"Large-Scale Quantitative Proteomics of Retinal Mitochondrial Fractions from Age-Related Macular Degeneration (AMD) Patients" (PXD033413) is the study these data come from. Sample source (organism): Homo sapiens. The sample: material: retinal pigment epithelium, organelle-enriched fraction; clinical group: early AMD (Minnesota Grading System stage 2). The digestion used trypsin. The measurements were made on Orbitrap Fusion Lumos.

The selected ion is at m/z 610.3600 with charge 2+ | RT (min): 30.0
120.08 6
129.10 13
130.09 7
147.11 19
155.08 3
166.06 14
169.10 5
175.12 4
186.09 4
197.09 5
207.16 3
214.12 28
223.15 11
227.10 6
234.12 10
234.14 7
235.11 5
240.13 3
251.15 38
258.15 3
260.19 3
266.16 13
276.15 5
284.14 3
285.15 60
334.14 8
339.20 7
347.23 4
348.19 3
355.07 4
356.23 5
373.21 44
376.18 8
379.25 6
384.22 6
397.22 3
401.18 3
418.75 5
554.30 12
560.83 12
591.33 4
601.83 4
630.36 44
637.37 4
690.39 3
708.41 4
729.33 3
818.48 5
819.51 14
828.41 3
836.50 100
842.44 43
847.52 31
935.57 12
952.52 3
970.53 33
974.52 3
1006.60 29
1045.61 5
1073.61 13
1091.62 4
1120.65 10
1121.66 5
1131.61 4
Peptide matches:
1) VNAVPRPIPEK, probability 0.99
Chemical formula: C55H94N16O15 | Calculated monoisotopic mass: 1218.7085 Da | Error: -2.5 ppm | Bond coverage: 8 of 10 | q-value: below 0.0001 | Measured neutral mass: 1218.705 Da
Explained peaks: {"147.11": "y1", "276.15": "y2", "373.21": "y3", "836.50": "y7", "418.75": "y7^2", "935.57": "y8", "1006.60": "y9", "1120.65": "y10", "560.83": "y10^2", "214.12": "b2", "285.15": "b3", "384.22": "b4", "637.37": "b6", "847.52": "b8", "1073.61": "b10", "129.10": "y1-H2O", "130.09": "y1-NH3", "258.15": "y2-H2O", "818.48": "y7-H2O", "197.09": "b2-NH3", "356.23": "a4", "1045.61": "a10", "186.09": "internal NA", "227.10": "internal PE", "690.39": "internal PRPIPE"}